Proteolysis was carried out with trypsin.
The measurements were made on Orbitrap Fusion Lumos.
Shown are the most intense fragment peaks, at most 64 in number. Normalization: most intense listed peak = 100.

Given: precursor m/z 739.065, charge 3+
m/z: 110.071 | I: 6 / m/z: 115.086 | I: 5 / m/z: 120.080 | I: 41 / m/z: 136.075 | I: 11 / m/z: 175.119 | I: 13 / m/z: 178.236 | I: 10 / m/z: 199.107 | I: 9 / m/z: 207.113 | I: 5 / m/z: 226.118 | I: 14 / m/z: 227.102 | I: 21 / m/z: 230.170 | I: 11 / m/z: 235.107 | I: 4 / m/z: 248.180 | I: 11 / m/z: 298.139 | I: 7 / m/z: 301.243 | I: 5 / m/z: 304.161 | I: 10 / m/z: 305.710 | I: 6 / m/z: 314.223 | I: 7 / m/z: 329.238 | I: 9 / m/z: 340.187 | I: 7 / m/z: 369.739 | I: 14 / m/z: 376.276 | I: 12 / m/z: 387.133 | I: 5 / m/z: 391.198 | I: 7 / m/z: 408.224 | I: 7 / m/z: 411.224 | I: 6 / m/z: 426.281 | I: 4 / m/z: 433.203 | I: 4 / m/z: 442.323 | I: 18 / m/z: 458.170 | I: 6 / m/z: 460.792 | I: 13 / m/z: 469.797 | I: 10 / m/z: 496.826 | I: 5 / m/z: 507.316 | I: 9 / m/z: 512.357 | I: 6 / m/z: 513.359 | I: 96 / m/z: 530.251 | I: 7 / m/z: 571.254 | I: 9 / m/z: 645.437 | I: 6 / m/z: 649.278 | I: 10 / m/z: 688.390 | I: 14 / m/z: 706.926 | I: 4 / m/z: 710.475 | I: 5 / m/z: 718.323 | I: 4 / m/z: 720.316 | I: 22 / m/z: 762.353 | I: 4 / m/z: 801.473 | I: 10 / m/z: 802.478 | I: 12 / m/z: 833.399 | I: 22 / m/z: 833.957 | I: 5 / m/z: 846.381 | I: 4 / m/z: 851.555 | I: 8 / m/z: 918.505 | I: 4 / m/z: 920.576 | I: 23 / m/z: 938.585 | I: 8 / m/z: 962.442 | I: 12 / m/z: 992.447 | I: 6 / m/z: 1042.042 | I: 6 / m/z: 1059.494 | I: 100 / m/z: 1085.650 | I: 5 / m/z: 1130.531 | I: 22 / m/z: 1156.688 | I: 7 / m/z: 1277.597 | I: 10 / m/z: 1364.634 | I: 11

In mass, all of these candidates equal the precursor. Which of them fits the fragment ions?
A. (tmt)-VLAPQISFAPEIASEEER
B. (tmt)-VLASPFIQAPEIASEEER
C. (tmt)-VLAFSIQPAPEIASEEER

A; (tmt)-VLAPQISFAPEIASEEER. Matched ions (b and y): 19 for A, 15 for B and 15 for C.

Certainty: 0.99
Peaks accounted for: 120.080 Imm-F | 175.119 y1 | 199.107 PE-CO internal | 207.113 SF-CO internal | 226.118 PQ internal | 227.102 PE internal | 230.170 tag ion | 235.107 SF internal | 298.139 APE internal | 301.243 a1 | 304.161 y2 | 329.238 b1 | 340.187 PEI internal | 411.224 APEI internal | 433.203 y3 | 442.323 b2 | 513.359 b3 | 530.251 y9++ | 649.278 y5 | 720.316 y6 | 833.399 y7 | 851.555 b6 | 920.576 b7-H2O | 938.585 b7 | 962.442 y8 | 1059.494 y9 | 1085.650 b8 | 1130.531 y10 | 1156.688 b9 | 1277.597 y11 | 1364.634 y12